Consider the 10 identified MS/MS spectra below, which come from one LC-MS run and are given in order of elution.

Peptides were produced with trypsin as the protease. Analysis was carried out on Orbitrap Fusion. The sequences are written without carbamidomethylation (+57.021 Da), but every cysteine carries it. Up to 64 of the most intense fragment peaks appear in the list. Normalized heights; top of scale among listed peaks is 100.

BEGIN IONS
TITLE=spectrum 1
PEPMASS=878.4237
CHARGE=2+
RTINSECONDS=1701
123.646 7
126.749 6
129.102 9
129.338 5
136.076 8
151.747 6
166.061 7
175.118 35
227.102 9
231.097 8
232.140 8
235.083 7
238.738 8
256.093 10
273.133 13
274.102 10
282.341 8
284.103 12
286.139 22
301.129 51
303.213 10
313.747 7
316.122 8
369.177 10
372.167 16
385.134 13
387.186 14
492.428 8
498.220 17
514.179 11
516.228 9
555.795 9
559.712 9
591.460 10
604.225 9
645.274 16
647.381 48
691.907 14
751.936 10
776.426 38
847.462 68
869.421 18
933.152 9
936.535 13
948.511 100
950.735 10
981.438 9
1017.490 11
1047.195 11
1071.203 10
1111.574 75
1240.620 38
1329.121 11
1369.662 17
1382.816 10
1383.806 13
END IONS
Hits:
  LGDTEEYTAEGSSIKR	99%
Peak annotations:
mz,ion
948.511,y9
1111.574,y10
847.462,y8
647.381,y6
1240.620,y11
776.426,y7
175.118,y1
286.139,b3
869.421,p-H2O^2
498.220,b5-H2O
1369.662,y12
645.274,b6
387.186,b4
256.093,int. GDT-H2O
303.213,y2
274.102,int. GDT
369.177,b4-H2O
516.228,b5
136.076,imm. Y
231.097,int. TE

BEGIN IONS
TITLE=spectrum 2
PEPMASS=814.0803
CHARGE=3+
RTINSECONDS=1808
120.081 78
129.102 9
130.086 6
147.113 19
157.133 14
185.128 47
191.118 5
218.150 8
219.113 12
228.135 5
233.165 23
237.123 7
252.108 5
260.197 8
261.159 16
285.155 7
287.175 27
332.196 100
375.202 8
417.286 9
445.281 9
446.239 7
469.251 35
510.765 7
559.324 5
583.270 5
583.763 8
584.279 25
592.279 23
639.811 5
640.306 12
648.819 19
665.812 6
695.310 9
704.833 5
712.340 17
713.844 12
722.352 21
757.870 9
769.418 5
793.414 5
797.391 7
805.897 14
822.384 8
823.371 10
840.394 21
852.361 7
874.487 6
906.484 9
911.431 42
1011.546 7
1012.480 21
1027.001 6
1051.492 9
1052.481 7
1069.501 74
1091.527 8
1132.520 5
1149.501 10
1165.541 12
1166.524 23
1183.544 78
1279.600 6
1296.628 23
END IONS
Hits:
  IIREDAAHNM(ox)YVHGVTEVEIK	90%
Peak annotations:
mz,ion
584.279,b10^2
147.113,y1
129.102,y1-H2O
906.484,b8
260.197,y2
510.765,b9^2
1011.546,y9
665.812,b11^2
874.487,y8
130.086,y1-NH3
769.418,b7

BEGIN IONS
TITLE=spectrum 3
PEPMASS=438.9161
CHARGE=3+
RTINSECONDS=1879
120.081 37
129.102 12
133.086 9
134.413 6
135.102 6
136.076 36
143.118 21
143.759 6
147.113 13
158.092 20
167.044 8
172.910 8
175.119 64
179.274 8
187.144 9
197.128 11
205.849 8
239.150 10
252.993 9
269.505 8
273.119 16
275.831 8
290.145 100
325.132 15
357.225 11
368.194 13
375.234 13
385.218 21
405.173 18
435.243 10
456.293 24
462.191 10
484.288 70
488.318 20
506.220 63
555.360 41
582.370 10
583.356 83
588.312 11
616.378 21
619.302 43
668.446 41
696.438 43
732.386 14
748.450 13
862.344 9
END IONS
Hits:
  VREVVLLTDDR	99%
Peak annotations:
mz,ion
290.145,y2
583.356,b5
484.288,b4
175.119,y1
506.220,y4
619.302,y5
696.438,b6
555.360,a5
668.446,a6
120.081,b2-NH3^2
456.293,a4
385.218,b3
158.092,y1-NH3
405.173,y3
273.119,y2-NH3
732.386,y6
368.194,b3-NH3
357.225,a3
239.150,b2-NH3

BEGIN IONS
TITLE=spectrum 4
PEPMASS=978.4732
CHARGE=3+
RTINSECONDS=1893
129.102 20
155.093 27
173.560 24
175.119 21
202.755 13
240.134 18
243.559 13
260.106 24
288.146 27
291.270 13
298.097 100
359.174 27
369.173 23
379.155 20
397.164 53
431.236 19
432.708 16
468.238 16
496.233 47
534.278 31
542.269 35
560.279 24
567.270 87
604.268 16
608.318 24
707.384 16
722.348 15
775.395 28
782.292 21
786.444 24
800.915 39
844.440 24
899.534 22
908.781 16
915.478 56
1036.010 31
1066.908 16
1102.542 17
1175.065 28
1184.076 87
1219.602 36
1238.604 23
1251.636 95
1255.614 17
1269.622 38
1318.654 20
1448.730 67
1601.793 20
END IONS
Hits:
  HCVVAPAEGGGYSVTPLHADAHVYVNGR	90%
Peak annotations:
mz,ion
298.097,b2
567.270,b5
1184.076,y23^2
1448.730,y13
915.478,y8
397.164,b3
496.233,b4
1219.602,y24^2
542.269,y10-H2O^2
775.395,y14^2
1175.065,y23-H2O^2
359.174,b7-H2O^2
608.318,y5
260.106,int. CV
844.440,y7
369.173,a3
1238.604,y11
175.119,y1
1318.654,y26^2
379.155,b3-H2O
240.134,int. APA
432.708,b8^2
707.384,y6
468.238,a4

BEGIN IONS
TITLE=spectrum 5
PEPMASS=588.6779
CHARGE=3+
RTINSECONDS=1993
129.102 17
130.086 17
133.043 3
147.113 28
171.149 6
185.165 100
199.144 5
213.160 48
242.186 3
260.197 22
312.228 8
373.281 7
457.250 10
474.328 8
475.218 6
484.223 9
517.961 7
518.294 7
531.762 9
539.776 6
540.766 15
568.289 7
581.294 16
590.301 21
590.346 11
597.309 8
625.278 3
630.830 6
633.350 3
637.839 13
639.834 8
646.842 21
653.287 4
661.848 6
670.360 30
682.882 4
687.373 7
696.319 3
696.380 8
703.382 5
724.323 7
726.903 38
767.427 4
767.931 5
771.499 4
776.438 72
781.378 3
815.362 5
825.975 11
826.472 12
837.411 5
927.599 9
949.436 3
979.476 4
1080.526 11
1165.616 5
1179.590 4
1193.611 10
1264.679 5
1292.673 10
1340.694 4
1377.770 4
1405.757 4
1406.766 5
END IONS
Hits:
  LVVLCHDRPTVTLLK	99%
Peak annotations:
mz,ion
185.165,a2
776.438,y13^2
213.160,b2
726.903,y12^2
670.360,y11^2
147.113,y1
260.197,y2
130.086,y1-NH3
129.102,y1-H2O
826.472,y14^2 isotope
590.346,y10^2
825.975,y14^2
927.599,y8
696.380,b12^2
474.328,y4
312.228,b3
518.294,y13^3 isotope
373.281,y3
687.373,b12-H2O^2
517.961,y13^3
661.848,y11-NH3^2
171.149,int. VV-CO
767.931,y13-NH3^2
199.144,int. VV
767.427,y13-H2O^2
771.499,y7
242.186,y2-H2O
133.043,imm. C(cam)

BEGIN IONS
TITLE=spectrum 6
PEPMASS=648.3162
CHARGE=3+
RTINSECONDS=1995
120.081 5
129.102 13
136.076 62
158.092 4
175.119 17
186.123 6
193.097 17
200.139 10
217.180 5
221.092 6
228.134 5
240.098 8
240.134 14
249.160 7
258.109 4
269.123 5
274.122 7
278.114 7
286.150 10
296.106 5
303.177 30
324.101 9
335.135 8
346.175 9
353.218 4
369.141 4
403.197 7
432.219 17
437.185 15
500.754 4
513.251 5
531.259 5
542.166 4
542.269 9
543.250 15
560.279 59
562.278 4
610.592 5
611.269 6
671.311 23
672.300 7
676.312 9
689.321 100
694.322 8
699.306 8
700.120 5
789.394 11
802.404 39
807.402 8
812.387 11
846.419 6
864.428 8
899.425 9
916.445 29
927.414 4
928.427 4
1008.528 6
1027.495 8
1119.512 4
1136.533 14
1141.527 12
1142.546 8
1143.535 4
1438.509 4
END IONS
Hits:
  EKLCYIGYNIEQEQR	99%
Peak annotations:
mz,ion
689.321,y5
136.076,imm. Y
560.279,y4
802.404,y6
303.177,y2
916.445,y7
671.311,y5-H2O
193.097,int. GY-CO
432.219,y3
175.119,y1
437.185,int. LCY
543.250,y4-NH3
1136.533,y9
240.134,b2-H2O
1141.527,b9
789.394,b6-H2O
200.139,int. NI-CO
286.150,y2-NH3
542.269,y4-H2O
899.425,y7-NH3
324.101,int. CY
676.312,b5-H2O
694.322,b5
807.402,b6
1027.495,b8
864.428,b7
335.135,int. GYN
240.098,int. EQ-H2O
672.300,y5-NH3
278.114,int. YN
274.122,int. LC
846.419,b7-H2O
221.092,int. GY
296.106,int. CY-CO
228.134,int. NI
513.251,b4-H2O
531.259,b4
158.092,y1-NH3
353.218,b3-H2O
1119.512,y9-NH3
258.109,int. EQ

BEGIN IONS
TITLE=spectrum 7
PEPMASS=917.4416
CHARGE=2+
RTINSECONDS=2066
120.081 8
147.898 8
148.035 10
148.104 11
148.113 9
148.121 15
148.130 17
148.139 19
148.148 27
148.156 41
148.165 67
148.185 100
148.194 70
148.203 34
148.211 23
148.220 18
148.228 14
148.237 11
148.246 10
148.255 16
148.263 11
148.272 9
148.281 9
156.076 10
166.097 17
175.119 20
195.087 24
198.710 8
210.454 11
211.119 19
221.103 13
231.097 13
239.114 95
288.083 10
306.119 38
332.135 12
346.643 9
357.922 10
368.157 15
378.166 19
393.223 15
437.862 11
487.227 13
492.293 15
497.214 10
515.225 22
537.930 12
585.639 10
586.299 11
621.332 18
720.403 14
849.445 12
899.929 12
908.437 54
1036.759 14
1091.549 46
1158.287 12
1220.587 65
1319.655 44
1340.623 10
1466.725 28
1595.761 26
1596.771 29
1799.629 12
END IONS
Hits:
  HTEFVENQEVEVFAR	99%
Peak annotations:
mz,ion
239.114,b2
1220.587,y10
908.437,p-H2O^2
1091.549,y9
1319.655,y11
1596.771,y13 isotope
1466.725,y12
1595.761,y13
515.225,b4
175.119,y1
211.119,a2
378.166,int. TEF
621.332,y5
393.223,y3
368.157,b3
492.293,y4
720.403,y6
487.227,a4
221.103,b2-H2O
849.445,y7
497.214,b4-H2O
120.081,imm. F

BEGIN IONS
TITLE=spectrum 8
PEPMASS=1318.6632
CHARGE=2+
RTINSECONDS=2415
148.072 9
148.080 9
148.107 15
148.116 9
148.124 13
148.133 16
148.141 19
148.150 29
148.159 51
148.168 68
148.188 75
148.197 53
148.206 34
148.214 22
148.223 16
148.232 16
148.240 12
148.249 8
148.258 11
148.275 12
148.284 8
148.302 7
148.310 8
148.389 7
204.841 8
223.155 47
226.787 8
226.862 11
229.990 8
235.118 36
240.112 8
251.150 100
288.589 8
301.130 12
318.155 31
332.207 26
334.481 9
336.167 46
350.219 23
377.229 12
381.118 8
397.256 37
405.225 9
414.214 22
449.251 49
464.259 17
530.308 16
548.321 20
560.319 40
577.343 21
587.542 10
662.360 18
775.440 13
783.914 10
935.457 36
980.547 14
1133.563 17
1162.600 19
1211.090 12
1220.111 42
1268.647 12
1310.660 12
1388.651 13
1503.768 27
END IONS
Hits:
  TPHLVNLNEDPLMSECLLYHIK	90%
Peak annotations:
mz,ion
449.251,b4
336.167,b3
560.319,y4
397.256,y3
318.155,b3-H2O
1503.768,y12
350.219,int. HLV
414.214,int. LYH
548.321,b5
1162.600,y9
662.360,b6
464.259,int. HLVN
1133.563,b10
530.308,b5-H2O
775.440,b7
1211.090,y20-NH3^2

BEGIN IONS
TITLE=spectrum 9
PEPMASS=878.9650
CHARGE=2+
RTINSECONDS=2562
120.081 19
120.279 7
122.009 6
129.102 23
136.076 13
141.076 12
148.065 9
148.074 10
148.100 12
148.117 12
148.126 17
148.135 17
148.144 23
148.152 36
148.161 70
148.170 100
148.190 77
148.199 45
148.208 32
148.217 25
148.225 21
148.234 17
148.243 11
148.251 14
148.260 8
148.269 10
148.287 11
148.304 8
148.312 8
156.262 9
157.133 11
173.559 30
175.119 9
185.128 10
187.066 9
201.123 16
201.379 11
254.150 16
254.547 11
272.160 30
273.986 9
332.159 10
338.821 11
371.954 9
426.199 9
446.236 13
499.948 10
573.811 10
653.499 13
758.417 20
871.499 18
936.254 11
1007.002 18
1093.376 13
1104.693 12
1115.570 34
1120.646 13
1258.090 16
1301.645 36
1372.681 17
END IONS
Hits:
  ALSLAWDELQALAAER	99%
Peak annotations:
mz,ion
1301.645,y11
1115.570,y10
272.160,b3
758.417,y7
871.499,y8
1372.681,y12
254.150,b3-H2O
446.236,y4
157.133,a2
185.128,b2
175.119,y1

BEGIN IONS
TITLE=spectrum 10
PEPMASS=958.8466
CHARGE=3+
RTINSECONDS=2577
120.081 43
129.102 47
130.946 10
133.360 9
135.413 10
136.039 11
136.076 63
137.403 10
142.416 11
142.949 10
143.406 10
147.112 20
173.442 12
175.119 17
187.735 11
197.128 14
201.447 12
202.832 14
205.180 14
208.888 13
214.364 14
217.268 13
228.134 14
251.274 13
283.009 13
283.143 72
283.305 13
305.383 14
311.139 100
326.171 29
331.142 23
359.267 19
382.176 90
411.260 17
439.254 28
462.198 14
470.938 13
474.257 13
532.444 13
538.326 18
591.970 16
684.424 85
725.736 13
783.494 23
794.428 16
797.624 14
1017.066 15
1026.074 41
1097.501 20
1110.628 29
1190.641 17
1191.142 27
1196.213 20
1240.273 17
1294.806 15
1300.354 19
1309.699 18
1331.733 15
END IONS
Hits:
  YFALCGLGGILSCGITHTAVVPLDLVK	90%
Peak annotations:
mz,ion
311.139,b2
382.176,b3
684.424,y6
283.143,a2
136.076,imm. Y
129.102,y1-H2O
120.081,imm. F
326.171,int. PLD
1110.628,y22^2
439.254,int. PLDL
1191.142,y23^2 isotope
783.494,y7
331.142,int. LCG
147.112,y1
359.267,y3
538.326,int. PLDLV
1190.641,y23^2
1017.066,y20-NH3^2
197.128,int. VP
228.134,int. GLG